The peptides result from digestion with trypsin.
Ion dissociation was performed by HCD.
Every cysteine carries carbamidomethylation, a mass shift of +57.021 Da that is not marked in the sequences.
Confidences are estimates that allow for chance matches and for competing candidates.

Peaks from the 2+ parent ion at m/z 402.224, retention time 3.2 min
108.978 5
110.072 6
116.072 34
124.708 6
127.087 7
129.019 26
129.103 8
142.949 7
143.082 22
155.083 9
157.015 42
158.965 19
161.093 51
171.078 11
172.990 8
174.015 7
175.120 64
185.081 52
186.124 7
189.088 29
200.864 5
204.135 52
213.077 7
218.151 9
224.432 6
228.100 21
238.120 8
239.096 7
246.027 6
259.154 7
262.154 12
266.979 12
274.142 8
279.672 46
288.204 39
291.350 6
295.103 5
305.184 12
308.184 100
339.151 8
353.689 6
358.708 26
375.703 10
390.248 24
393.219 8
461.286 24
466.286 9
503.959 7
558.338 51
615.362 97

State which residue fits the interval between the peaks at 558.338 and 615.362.
Here the gap is 57.024, a match for glycine (G) with its residue mass of 57.021.

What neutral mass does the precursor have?
802.433 Da, from (m/z − 1.00728) × 2.

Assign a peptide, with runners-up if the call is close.
STGPAKSR
P(correct): 0.99

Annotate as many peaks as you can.
127.09 int. GP-CO
155.08 int. GP
161.09 a2
171.08 b2-H2O
175.12 y1
189.09 b2
228.10 b3-H2O
262.15 y2
279.67 y5++
308.18 y6++
358.71 y7++
390.25 y3
393.22 precursor-H2O++
461.29 y4
558.34 y5
615.36 y6

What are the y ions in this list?
y1, y2, y3, y4, y5, y6 and y7.

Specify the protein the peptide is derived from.
Transcription intermediary factor 1-beta (TRIM28, Q13263), residues 194 to 201.

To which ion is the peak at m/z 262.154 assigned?
m/z 262.154 is assigned as y2, that is, the last 2 residues (SR), charge 1+.